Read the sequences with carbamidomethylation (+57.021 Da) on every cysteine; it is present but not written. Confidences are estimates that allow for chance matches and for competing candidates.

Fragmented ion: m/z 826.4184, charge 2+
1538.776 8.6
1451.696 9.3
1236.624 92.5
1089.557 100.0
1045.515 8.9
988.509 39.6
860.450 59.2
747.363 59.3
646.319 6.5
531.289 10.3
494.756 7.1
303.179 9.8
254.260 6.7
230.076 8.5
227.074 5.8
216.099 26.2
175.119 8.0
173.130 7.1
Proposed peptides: {"ISSQFTQLSEEVQR": 0.99}
Elemental formula: C70H114N20O26 | Calculated mass: 1650.8213 Da | Matched intensity: 90% | Cleavages seen: 8 of 13 | Protein's organism: Spodoptera frugiperda
Identified fragments: y1 +R 175.119, y2 +Q 303.179, y4 +EV 531.289, y6 +SE 747.363, y7 +L 860.450, y8 +Q 988.509, y8²⁺ 494.756, y9 +T 1089.557, y10 +F 1236.624, b6-H2O 646.319, a2 173.130, int SQ 216.099

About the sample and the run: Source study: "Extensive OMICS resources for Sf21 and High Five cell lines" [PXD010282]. Species in the dataset: Spodoptera frugiperda and Trichoplusia ni. Peptides were generated by digestion with trypsin. Peaks come from MaxQuant's processed lists, in which most multiply charged fragments are given as 1+.